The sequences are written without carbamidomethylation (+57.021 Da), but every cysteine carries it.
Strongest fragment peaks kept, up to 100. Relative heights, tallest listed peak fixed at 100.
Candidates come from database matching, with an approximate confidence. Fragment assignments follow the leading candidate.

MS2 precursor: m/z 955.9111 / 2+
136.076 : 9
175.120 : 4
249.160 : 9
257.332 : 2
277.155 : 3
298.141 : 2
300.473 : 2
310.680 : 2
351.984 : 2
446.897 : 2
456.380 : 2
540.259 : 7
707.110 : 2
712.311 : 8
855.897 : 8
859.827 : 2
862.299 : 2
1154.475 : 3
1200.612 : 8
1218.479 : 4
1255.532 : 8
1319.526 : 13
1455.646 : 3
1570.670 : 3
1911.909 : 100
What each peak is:
| m/z | ion |
|---|---|
| 136.076 | imm(Y) |
| 175.120 | y1 |
| 249.160 | a2 |
| 277.155 | b2 |
| 1154.475 | y9-CH4SO |
| 1218.479 | y9 |
| 1255.532 | y10-CH4SO |
| 1319.526 | y10 |
| 1455.646 | y12-CH4SO |
| 1570.670 | y13-CH4SO |
Interpretation: YLDSLTEEQTM[Oxidation]MYDR
Certainty: 0.45
Also possible: YLDSLTEEQTMM[Oxidation]YDR (0.45)
The doubt is over which residue is modified.
Source protein: Succinate dehydrogenase assembly factor 2, mitochondrial (LOC113508291, A0A7E5X3N2)
Precursor neutral mass: 1909.808 Da

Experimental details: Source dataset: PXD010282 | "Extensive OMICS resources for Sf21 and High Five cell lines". Species listed for the study: Spodoptera frugiperda and Trichoplusia ni. Experimental condition: strain: High Five; material: cells; extract: tryptic peptides, high pH reversed-phase prefractionated; method: MaxQuant Andromeda peak list, HCD FTMS. The proteins were cleaved with trypsin. Peaks come from MaxQuant's processed lists, in which most multiply charged fragments are given as 1+.